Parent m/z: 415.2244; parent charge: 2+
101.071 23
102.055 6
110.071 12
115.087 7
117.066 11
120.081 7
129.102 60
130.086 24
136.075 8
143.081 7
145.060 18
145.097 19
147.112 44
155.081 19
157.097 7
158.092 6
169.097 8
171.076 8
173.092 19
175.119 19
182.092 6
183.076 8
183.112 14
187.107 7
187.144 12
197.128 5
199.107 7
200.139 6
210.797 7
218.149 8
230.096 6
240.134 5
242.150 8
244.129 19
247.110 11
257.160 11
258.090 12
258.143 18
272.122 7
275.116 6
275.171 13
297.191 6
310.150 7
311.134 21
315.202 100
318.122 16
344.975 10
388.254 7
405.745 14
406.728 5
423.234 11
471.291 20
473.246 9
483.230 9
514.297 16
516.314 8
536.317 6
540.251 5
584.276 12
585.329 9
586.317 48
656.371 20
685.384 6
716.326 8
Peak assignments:
147.112,y1
218.149,y2
315.202,y3
471.291,y5
586.317,y6
685.384,y7
145.060,b2
244.129,b3
129.102,y1-H2O
130.086,y1-NH3
200.139,y2-H2O
297.191,y3-H2O
117.066,a2
272.122,internal GVD
Call: SGVDGVPAK
Match probability: 0.99
Formula: C35H60N10O13 | Monoisotopic mass: 828.4341 Da | Precursor error: +0.1 ppm | Intensity explained: 42% | Backbone bonds with an ion: 6 of 8 | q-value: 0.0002 | Measured neutral mass: 828.434 Da

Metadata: The material is from Actinia fragacea. The sample was digested using trypsin. Spectra from Q Exactive HF.